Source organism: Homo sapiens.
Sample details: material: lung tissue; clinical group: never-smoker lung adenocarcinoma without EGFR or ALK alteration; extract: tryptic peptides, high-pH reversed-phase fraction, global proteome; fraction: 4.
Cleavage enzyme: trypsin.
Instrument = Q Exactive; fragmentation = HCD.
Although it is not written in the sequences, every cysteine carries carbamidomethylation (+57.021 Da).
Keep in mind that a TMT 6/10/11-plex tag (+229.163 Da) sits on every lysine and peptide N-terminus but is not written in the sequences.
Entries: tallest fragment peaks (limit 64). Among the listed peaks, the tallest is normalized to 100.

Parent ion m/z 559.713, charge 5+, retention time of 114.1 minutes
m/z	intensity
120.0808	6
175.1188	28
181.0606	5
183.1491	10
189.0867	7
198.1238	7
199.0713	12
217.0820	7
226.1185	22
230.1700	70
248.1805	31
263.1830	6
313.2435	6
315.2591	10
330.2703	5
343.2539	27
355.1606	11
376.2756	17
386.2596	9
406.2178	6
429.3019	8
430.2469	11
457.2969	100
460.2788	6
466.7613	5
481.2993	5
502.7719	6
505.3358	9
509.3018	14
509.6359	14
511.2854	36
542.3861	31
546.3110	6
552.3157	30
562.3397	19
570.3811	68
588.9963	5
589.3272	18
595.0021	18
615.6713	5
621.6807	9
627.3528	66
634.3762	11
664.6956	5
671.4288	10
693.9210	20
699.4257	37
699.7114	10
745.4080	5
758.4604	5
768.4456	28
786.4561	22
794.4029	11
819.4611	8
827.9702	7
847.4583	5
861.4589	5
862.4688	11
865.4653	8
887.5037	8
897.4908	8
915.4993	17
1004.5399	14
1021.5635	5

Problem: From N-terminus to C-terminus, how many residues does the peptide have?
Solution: The peptide has 20 residues.

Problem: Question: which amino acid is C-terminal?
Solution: Arginine [R].

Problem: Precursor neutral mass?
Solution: (m/z − 1.00728) × 5 = 2793.529 Da.

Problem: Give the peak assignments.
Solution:
- y1 +R, 175.12
- y7^2, 406.22
- y9 +PI, 1021.56
- y9^2, 511.29
- y10^3 +K, 460.28
- y11^3 +F, 509.30
- y12^2 +E, 827.97
- y12^3, 552.32
- y13^3 +Q, 595.00
- y14^3 +P, 627.35
- b1 +I, 343.25
- b2 +N, 457.30
- b3 +L, 570.38
- b4 +E, 699.43
- b5 +S, 786.46
- b6 +E, 915.50
- y7-NH3, 794.40
- y9-NH3, 1004.54
- y9-NH3^2, 502.77
- y12-NH3^2, 819.46
- b5-H2O, 768.45
- b6-H2O, 897.49
- a1, 315.26
- a2, 429.30
- a3, 542.39
- a4, 671.43
- a5, 758.46
- a6, 887.50
- int. ES-CO, 189.09
- int. PQ-CO, 198.12
- int. ES-H2O, 199.07
- int. ES, 217.08
- int. PQ, 226.12
- int. EPQ, 355.16
- int. FK, 505.34
- int. EFK, 634.38
- immonium F, 120.08
- tag ion, 230.17
- y11^3 13C, 509.64

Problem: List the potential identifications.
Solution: INLESEPQEFKPIGTAHNRR
Probability correct: 99%

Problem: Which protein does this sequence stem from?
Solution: Isoform 2 of PDZ and LIM domain protein 3 (PDLIM3, Q53GG5-2), residues 103 to 122; it is shared, with other genes numbering 1.